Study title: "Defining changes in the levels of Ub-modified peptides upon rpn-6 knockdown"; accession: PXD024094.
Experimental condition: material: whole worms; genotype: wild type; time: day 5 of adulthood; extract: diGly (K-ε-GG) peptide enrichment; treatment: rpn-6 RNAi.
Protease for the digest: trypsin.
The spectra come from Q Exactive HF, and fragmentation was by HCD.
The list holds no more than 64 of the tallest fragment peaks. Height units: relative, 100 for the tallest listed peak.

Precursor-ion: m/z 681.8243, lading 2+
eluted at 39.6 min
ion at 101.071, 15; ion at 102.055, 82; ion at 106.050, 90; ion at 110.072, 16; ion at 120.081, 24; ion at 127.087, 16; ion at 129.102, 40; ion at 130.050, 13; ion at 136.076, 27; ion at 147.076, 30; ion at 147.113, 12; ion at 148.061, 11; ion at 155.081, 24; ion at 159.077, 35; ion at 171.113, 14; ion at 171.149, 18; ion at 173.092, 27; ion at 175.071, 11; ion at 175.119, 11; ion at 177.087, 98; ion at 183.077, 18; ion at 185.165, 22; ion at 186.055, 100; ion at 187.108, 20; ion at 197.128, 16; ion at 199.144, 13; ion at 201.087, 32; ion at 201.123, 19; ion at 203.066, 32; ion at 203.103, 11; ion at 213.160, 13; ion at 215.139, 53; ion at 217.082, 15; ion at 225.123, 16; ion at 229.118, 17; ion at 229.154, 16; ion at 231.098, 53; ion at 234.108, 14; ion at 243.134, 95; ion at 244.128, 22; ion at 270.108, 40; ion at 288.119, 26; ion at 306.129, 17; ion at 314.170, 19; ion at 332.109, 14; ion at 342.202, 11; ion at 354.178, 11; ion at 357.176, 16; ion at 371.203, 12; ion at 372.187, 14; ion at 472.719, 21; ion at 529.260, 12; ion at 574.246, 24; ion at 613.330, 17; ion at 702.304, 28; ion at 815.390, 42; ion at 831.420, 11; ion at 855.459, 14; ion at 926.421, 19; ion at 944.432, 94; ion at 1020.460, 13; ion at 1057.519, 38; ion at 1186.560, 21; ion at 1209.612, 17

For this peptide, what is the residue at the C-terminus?
The residue is serine (S).

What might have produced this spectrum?
SDEK[+114.0429]QLEIEAS, probability 99%

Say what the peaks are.
imm Q at 101.071, imm E at 102.055, y1 at 106.050, y2-H2O at 159.077, a2 at 175.071, y2 at 177.087, b2 at 203.066, y3-H2O at 288.119, y3 at 306.129, internal IEA at 314.170, b3 at 332.109, b7++ at 472.719, b8++ at 529.260, b4 at 574.246, internal EK[+114.0429]QL at 613.330, b5 at 702.304, b6 at 815.390, b7-H2O at 926.421, b7 at 944.432, b8 at 1057.519, b9 at 1186.560